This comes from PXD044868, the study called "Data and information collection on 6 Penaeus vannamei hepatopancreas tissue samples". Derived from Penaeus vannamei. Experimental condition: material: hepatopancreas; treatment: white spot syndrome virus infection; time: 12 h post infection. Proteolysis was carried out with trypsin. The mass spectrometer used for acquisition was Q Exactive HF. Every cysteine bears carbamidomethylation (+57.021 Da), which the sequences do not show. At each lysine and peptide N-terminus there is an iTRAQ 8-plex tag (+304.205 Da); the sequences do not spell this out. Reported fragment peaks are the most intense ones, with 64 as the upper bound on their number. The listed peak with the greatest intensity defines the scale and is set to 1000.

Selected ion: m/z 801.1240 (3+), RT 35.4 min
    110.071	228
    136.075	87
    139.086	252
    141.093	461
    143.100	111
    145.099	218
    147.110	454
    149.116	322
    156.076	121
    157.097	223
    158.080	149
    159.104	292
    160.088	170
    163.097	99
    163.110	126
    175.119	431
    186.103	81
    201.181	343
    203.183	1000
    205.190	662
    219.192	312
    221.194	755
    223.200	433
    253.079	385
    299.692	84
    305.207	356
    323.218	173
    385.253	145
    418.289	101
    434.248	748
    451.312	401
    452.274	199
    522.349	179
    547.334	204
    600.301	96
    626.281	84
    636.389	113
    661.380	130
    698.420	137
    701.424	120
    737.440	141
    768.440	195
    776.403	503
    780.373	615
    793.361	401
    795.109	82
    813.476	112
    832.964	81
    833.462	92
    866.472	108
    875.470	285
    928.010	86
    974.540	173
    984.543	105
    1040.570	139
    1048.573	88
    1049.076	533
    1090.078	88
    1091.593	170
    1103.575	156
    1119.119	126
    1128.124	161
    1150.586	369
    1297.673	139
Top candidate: EINDVVEKETNAK
Chance of being right: 0.99
Formula: C83[13C]21H177N26[15N]3O34; Calculated mass: 2400.3628 Da; Cleavages seen: 12 of 12; Neutral mass: 2400.350 Da
Fragment matches: 305.207 intact tag; 434.248 b1; 451.312 y1; 522.349 y2; 547.334 b2; 636.389 y3; 661.380 b3; 737.440 y4; 768.440 b8++; 776.403 b4; 795.109 parent-H2O+++; 813.476 y9++; 832.964 b9++; 833.462 b9++ M+1; 866.472 y5; 875.470 b5; 928.010 y11++; 974.540 b6; 984.543 y12++; 1103.575 b7